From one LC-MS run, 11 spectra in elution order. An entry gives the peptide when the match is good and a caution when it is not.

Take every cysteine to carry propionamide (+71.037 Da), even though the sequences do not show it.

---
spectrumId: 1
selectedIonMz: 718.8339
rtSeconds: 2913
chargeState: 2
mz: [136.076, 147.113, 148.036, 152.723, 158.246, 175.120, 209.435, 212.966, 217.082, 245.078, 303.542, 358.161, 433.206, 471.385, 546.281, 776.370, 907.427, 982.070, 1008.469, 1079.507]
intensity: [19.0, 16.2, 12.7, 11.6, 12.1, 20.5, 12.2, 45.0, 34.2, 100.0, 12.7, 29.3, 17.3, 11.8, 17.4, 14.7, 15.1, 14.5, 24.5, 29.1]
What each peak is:
147.113,y1
433.206,y4
907.427,y8
1008.469,y9
1079.507,y10
245.078,b2
358.161,b3
217.082,a2
Assignment: DEIATMETINN(+0.98)GK 80%; else DEIATMETIN(+0.98)NGK 20%
Same sequence; the site is what is uncertain.

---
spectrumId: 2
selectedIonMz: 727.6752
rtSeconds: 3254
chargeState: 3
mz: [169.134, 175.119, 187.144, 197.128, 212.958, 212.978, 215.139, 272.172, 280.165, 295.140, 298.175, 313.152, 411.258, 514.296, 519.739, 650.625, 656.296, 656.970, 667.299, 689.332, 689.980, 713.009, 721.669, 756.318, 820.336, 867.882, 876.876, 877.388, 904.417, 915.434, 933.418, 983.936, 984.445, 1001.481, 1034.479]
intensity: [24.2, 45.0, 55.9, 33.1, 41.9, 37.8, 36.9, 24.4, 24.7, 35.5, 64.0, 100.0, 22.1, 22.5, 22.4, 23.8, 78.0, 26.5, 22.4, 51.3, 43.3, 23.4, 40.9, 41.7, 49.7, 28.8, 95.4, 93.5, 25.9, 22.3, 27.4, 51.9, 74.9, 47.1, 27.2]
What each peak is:
175.119,y1
689.332,y8
904.417,y10
1001.481,y11
820.336,y17^2
876.876,y18^2
933.418,y19^2
983.936,y20^2
656.296,y20^3
689.980,y21^3
215.139,b2
984.445,y11-17
197.128,b2-18
298.175,b3-18
411.258,b4-18
187.144,a2
721.669,parent-18^3
295.140,int(PSQ-18)
313.152,int(PSQ)
Assignment: LTTIIEEAEAAPSQGGGASGQR plus a calcium ion in place of two protons (+37.947 Da), site not determined 40%

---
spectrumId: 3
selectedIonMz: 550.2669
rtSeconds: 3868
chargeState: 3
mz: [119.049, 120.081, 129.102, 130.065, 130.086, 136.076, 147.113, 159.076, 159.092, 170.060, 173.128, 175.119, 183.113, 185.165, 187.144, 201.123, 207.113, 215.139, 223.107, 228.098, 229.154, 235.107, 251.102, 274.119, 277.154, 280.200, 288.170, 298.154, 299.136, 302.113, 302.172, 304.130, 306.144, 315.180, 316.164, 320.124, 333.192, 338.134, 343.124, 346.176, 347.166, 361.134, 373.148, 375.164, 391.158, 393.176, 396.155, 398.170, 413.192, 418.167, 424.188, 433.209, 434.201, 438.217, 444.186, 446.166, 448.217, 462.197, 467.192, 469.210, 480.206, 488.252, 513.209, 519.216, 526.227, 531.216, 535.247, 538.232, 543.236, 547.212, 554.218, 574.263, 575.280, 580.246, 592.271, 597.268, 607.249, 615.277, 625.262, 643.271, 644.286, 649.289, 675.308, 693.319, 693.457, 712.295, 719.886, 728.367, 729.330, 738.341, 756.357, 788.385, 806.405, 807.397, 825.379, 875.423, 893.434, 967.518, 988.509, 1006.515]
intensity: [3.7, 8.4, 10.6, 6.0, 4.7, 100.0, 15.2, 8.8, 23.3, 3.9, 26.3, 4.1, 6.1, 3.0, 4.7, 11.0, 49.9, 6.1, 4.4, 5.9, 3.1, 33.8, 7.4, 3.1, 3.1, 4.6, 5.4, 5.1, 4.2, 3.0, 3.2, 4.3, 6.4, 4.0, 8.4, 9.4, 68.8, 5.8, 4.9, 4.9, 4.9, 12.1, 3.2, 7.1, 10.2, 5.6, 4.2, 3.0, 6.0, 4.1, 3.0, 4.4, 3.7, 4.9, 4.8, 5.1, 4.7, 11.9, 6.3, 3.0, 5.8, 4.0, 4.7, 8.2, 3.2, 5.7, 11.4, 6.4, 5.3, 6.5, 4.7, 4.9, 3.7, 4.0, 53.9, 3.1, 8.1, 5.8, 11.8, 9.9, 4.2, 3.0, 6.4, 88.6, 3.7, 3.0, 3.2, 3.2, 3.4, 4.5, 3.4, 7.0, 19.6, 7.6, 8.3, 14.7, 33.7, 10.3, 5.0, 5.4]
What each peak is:
147.113,y1
333.192,y2
448.217,y3
535.247,y4
592.271,y5
693.319,y6
347.166,y6^2
806.405,y7
893.434,y8
1006.515,y9
235.107,b2
306.144,b3
393.176,b4
480.206,b5
643.271,b6
756.357,b7
129.102,y1-18
130.086,y1-17
315.180,y2-18
316.164,y2-17
574.263,y5-18
675.308,y6-18
788.385,y7-18
875.423,y8-18
438.217,y8-18^2
988.509,y9-18
375.164,b4-18
462.197,b5-18
625.262,b6-18
738.341,b7-18
825.379,b8-18
207.113,a2
615.277,a6
159.076,int(AS)
173.128,int(LS-28)
183.113,int(LS-18)
187.144,int(LT-28)
201.123,int(LS)
215.139,int(LT)
223.107,int(SY-28)
251.102,int(SY)
274.119,int(DW-28)
277.154,int(YL)
302.113,int(DW)
302.172,int(SLT)
320.124,int(SSY-18)
338.134,int(SSY)
361.134,int(TGSD)
446.166,int(GSDW)
136.076,immonium Y
159.092,immonium W
Assignment: YAASSYLSLTGSDWK 75%

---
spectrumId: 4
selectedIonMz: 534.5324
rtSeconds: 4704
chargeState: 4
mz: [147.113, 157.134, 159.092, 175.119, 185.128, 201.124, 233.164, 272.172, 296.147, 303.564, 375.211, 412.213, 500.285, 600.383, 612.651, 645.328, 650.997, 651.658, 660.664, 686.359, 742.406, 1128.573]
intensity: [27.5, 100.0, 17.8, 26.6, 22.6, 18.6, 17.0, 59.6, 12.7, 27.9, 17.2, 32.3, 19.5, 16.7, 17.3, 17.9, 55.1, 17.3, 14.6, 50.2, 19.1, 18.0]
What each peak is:
175.119,y1
272.172,y2
500.285,y4
686.359,y5
412.213,y6^2
742.406,y12^2
612.651,y16^3
650.997,y17^3
185.128,b2
157.134,a2
159.092,immonium W
Assignment: ALN(+0.98)GSHAYLTLGLHWVEPR 85%; else ALNGSHAYLTLGLHWVEPR isolated at M+1 5%
The extra dalton could be deamidation or an isotope peak.

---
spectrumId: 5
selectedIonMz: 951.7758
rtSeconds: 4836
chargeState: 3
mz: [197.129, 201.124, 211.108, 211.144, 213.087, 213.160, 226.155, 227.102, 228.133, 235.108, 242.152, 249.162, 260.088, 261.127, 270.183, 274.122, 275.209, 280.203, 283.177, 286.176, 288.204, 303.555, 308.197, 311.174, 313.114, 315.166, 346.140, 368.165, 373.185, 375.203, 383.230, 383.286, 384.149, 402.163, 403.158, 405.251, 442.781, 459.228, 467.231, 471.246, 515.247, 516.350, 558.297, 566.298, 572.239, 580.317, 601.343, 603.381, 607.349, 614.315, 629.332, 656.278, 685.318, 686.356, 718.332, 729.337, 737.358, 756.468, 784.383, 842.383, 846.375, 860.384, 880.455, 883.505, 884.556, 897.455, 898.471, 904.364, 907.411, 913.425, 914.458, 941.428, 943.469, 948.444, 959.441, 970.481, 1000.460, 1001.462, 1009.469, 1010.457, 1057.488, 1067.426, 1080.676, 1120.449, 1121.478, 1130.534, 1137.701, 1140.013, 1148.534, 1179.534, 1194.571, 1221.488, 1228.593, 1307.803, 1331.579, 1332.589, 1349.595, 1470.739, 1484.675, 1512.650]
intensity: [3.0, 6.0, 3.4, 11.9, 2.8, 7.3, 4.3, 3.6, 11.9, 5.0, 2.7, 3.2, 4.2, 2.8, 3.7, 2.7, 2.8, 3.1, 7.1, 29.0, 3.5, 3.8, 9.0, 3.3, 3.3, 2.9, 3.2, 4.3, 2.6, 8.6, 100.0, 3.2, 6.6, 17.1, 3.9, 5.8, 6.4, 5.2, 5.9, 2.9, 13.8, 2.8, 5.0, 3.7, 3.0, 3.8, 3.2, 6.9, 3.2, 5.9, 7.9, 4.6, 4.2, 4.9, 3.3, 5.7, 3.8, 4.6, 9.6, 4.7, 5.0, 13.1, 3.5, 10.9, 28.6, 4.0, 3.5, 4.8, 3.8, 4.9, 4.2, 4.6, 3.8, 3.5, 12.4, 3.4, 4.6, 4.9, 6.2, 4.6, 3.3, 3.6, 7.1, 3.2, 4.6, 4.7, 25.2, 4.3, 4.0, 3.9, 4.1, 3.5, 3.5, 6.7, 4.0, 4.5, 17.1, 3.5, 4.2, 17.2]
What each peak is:
286.176,y3
383.230,y4
260.088,b3
402.163,b5
515.247,b6
614.315,b7
729.337,b8
860.384,b9
313.114,b4-18
384.149,b5-18
283.177,int(PGK)
308.197,int(PPL)
459.228,int(IVDM)
685.318,int(PGKPMC)
Assignment: SGDAAIVDMVPGKPMCVESFSDYPPLG 90%

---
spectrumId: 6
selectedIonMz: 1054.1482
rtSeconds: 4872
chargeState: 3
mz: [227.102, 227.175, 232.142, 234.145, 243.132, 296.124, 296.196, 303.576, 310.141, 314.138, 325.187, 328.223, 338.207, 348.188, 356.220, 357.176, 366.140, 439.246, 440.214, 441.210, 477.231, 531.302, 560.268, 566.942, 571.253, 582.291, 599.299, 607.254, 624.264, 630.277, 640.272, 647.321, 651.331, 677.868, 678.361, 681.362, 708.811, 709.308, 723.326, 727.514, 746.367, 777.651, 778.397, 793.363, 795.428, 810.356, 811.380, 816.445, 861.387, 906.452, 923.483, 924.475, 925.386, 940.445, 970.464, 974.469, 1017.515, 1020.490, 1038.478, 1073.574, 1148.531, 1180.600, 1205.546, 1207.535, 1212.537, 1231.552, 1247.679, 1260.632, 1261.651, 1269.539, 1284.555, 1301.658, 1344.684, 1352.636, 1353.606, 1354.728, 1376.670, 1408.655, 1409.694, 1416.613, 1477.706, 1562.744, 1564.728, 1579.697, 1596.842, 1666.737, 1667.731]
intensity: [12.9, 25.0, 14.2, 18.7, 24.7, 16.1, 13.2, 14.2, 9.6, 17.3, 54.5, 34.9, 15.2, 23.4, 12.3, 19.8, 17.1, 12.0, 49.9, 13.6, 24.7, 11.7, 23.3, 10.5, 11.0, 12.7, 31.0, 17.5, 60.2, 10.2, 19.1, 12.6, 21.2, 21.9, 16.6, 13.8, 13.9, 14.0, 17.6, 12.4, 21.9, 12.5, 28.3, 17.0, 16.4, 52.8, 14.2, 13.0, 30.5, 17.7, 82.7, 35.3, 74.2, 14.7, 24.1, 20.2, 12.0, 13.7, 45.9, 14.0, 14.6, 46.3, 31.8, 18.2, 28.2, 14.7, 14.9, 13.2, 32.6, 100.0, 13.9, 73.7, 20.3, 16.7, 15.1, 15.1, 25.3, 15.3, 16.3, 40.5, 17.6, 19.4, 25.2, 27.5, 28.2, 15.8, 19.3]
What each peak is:
234.145,y2
348.188,y3
477.231,y4
624.264,y5
723.326,y6
810.356,y7
925.386,y8
1038.478,y9
1212.537,y10
1269.539,y11
1416.613,y12
708.811,y12^2
1579.697,y13
1666.737,y14
243.132,b2
356.220,b3
599.299,b5
795.428,b7
923.483,b8
1247.679,b11
560.268,y5-64
746.367,y7-64
1148.531,y10-64
1205.546,y11-64
338.207,b3-18
778.397,b7-17
906.452,b8-17
1344.684,b12-18
1562.744,b14-18
328.223,a3
227.175,int(LL)
325.187,int(PVQ)
357.176,int(LEN)
440.214,int(ENPV)
571.253,int(PINDM)
709.308,y12^2+i
1667.731,y14+i
Assignment: ELLENPVQPINDMSYFGCLDSVM(+15.99)ENSK isolated at M+1 95%

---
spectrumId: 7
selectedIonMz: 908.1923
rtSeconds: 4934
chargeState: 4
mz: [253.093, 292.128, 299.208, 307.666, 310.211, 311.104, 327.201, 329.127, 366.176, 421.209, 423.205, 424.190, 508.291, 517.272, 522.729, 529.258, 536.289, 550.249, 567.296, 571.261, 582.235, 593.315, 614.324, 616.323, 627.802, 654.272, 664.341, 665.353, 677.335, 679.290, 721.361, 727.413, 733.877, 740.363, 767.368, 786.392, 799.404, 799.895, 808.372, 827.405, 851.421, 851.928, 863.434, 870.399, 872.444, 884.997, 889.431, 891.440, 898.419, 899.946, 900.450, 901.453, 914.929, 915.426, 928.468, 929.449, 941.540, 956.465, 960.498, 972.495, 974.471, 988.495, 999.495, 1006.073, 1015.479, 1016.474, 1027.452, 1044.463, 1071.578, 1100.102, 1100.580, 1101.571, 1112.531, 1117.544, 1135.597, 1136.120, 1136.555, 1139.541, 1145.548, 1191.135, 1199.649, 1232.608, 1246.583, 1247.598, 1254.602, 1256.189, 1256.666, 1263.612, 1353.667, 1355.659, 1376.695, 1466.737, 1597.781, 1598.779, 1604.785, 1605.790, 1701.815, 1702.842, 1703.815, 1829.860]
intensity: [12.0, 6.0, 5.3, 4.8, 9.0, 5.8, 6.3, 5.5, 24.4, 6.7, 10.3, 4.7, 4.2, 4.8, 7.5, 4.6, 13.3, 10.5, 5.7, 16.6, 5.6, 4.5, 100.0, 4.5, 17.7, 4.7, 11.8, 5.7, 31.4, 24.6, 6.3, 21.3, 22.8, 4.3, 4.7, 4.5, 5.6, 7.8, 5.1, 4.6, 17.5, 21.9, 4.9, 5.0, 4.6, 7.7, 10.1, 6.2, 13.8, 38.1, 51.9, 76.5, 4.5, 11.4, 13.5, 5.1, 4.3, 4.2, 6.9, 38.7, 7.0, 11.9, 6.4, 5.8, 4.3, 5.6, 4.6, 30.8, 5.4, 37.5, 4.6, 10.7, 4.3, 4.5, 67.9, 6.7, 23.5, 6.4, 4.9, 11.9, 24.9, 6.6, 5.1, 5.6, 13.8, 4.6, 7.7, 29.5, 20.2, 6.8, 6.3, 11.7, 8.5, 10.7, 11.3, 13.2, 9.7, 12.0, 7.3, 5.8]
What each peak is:
517.272,y4
614.324,y5
307.666,y5^2
727.413,y6
901.453,y7
972.495,y8
1263.612,y10
1376.695,y11
1604.785,y13
1701.815,y14
851.421,y14^2
899.946,y15^2
928.468,y16^2
1015.479,y17^2
253.093,b2
366.176,b3
915.426,b8
1044.463,b9
522.729,b9^2
571.261,b10^2
1254.602,b11
627.802,b11^2
1353.667,b12
677.335,b12^2
1466.737,b13
733.877,b13^2
1597.781,b14
799.404,b14^2
914.929,b16^2
1246.583,b22^2
1117.544,y9-18
891.440,y15-17^2
292.128,int(QY)
310.211,int(PLV)
329.127,int(CGP)
421.209,int(PPPE)
423.205,int(PPPM)
536.289,int(PPPMI)
550.249,int(PPPEE)
567.296,int(PPMIQ)
582.235,int(PPEEE)
679.290,int(PPPEEE)
851.928,y14^2+i
900.450,y15^2+i
1598.779,b14+i
1605.790,y13+i
Assignment: DHLPPPEEEPLVLMCGPPPMIQYACLPNLDR isolated at M+3 99%

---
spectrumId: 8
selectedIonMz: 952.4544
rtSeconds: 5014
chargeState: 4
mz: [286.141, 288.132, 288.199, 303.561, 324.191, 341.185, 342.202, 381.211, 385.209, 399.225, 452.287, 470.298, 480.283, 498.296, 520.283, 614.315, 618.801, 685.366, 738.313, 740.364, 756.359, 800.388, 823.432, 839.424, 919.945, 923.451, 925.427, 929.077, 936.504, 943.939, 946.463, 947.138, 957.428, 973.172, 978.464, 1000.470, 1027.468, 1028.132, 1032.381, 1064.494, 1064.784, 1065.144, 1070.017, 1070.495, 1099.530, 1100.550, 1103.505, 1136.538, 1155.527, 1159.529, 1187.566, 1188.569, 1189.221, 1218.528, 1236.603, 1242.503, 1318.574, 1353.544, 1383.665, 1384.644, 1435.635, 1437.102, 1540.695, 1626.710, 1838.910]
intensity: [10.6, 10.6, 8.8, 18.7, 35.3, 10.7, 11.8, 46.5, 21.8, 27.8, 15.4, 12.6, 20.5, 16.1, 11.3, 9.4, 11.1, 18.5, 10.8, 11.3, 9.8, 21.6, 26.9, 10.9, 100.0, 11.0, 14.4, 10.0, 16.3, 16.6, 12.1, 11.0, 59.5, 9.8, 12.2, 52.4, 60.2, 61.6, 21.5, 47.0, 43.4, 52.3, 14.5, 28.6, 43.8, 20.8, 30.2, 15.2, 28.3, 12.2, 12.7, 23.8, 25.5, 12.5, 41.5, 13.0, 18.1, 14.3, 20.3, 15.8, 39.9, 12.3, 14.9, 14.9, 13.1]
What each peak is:
288.199,y2
685.366,y5
800.388,y6
1000.470,y8
1099.530,y9
1236.603,y10
618.801,y10^2
1383.665,y11
1838.910,y15
919.945,y15^2
1064.494,y17^2
1318.574,y21^2
1435.635,y23^2
957.428,y23^3
1540.695,y25^2
1027.468,y25^3
1070.495,y26^3
1103.505,y27^3
1136.538,y28^3
1188.569,y30^3
342.202,b3
399.225,b4
498.296,b5
1155.527,b20^2
740.364,y12-17^2
324.191,b3-18
381.211,b4-18
480.283,b5-18
470.298,a5
385.209,int(GVVE)
Assignment: EIVGVVEPLPHDETYCDPACLFHVAEDYSFIR isolated at M+1 99%

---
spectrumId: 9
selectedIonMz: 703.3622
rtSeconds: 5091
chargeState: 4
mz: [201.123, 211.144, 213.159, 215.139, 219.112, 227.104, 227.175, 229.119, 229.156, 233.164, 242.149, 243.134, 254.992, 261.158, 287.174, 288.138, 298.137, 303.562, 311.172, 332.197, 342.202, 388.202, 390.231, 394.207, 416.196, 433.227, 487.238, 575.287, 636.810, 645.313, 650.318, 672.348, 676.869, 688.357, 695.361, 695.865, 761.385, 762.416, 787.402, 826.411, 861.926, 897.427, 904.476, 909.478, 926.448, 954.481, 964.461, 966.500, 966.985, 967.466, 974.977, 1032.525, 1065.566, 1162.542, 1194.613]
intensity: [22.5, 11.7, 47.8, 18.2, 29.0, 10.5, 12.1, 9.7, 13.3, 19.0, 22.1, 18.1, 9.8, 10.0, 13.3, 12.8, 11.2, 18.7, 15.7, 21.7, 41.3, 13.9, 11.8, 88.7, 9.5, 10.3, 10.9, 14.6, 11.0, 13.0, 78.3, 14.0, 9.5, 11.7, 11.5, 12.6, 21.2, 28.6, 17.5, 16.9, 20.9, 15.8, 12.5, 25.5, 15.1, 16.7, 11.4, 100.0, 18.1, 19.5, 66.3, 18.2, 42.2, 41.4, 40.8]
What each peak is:
787.402,y6
394.207,y6^2
695.361,y11^2
826.411,y13^2
861.926,y14^2
926.448,y15^2
974.977,y16^2
650.318,y16^3
242.149,b3
416.196,b4
672.348,y5-18
388.202,a4
298.137,int(PEA)
332.197,int(LAF)
695.865,y11^2+i
Assignment: LGACLAFLPEAFDFIARDPEETRR isolated at M+2 90%

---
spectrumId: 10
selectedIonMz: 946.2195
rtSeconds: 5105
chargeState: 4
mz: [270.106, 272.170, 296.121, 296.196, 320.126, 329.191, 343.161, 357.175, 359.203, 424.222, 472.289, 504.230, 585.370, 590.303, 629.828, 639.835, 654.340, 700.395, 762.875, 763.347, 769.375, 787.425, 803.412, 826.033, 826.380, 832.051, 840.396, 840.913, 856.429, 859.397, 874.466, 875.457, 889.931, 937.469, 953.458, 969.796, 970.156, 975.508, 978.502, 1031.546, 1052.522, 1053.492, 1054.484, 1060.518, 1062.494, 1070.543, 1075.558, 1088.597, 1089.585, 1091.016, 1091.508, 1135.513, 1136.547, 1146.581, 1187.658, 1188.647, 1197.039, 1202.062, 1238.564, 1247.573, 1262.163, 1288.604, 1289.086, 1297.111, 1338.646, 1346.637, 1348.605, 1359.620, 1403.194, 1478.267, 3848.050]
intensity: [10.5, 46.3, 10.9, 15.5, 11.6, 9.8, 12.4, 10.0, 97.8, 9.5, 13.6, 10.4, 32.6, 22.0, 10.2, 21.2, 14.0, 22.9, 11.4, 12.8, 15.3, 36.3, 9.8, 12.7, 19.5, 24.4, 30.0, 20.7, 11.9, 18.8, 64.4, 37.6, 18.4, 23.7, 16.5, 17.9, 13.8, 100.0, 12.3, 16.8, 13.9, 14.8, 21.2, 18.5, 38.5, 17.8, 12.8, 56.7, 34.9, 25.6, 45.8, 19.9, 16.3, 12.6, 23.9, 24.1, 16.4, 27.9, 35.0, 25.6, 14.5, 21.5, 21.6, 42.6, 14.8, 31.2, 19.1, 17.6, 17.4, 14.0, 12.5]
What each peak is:
272.170,y2
359.203,y3
472.289,y4
585.370,y5
700.395,y6
787.425,y7
874.466,y8
975.508,y9
1088.597,y10
1187.658,y11
937.469,b8
590.303,b10^2
639.835,b11^2
762.875,b13^2
953.458,b16^2
1062.494,b18^2
1091.016,b19^2
1197.039,b21^2
1247.573,b22^2
832.051,b22^3
1297.111,b23^2
1346.637,b24^2
1403.194,b25^2
1053.492,b18-18^2
1238.564,b22-18^2
1288.604,b23-17^2
270.106,int(GPD)
1091.508,b19^2+i
Assignment: KIHTQEEALEVMDMLHSMGPDTVVITSSDLLSPR isolated at M+2 99%

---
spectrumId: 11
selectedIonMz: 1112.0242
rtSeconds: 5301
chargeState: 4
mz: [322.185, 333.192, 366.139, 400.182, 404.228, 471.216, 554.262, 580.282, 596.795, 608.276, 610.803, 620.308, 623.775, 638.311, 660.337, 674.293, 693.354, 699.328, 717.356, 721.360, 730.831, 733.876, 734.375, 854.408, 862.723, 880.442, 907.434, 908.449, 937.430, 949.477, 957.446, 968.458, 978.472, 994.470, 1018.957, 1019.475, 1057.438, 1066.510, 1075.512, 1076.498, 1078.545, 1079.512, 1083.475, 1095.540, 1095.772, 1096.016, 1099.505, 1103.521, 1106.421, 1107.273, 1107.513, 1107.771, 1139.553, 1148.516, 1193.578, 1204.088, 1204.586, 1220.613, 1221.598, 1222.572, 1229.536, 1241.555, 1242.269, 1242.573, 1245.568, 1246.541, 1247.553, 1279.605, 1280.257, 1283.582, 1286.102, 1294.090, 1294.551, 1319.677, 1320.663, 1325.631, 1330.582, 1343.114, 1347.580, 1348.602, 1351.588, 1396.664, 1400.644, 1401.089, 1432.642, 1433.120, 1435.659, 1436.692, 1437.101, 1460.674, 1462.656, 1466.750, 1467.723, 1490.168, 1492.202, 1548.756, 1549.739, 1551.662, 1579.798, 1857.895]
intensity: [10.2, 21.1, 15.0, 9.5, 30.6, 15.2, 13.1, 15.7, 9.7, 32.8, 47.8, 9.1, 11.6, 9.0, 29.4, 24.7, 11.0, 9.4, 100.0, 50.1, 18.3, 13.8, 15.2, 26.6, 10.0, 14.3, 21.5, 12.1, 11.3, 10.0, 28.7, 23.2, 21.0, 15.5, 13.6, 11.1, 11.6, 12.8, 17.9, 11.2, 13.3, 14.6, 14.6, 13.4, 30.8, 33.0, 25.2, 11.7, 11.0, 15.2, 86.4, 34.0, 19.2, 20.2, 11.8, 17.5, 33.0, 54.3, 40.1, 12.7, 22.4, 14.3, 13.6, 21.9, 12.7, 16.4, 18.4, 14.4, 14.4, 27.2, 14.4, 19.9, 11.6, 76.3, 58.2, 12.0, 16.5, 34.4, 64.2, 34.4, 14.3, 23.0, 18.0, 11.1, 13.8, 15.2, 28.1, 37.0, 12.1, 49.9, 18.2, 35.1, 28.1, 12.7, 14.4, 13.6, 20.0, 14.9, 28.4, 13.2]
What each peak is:
333.192,y2
404.228,y3
620.308,y5
717.356,y6
854.408,y7
968.458,y8
1099.505,y9
1246.541,y10
623.775,y10^2
1347.580,y11
674.293,y11^2
1460.674,y12
730.831,y12^2
937.430,y16^2
1018.957,y17^2
1083.475,y18^2
1229.536,y20^2
862.723,y21^3
1432.642,y23^2
1241.555,y30^3
400.182,b4
471.216,b5
608.276,b6
721.360,b7
907.434,b8
978.472,b9
1107.513,b10
554.262,b10^2
1220.613,b11
610.803,b11^2
1319.677,b12
660.337,b12^2
1466.750,b13
733.876,b13^2
1579.798,b14
1857.895,b16
1139.553,b19^2
1204.088,b20^2
1343.114,b22^2
1435.659,b24^2
957.446,b24^3
1492.202,b25^2
1548.756,b26^2
1066.510,b27^3
1283.582,y11-64
1330.582,y11-17
1396.664,y12-64
580.282,a6
1107.273,parent-17^4
322.185,int(AHL)
734.375,b13^2+i
1204.586,b20^2+i
1247.553,y10+i
Assignment: AAEQAHLWAELVFLYDKYEEYDNAIITM(+15.99)MNHPTDAWK isolated at M+2 75%; else AAEQAHLWAELVFLYDKYEEYDNAIITMM(+15.99)NHPTDAWK isolated at M+2 25%
Same sequence; the site is what is uncertain.

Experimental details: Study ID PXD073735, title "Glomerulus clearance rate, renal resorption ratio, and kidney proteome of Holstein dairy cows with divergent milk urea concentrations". Organism(s): Bos taurus. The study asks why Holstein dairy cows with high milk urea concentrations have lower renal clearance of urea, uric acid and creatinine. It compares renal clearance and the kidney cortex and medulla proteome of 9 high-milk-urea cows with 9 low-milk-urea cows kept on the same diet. Recorded for this sample: strain: German Holstein; material: kidney cortex and medulla; medium: total mixed ration, 15% crude protein. Digested with trypsin. The experiment used Q Exactive HF as its mass spectrometer.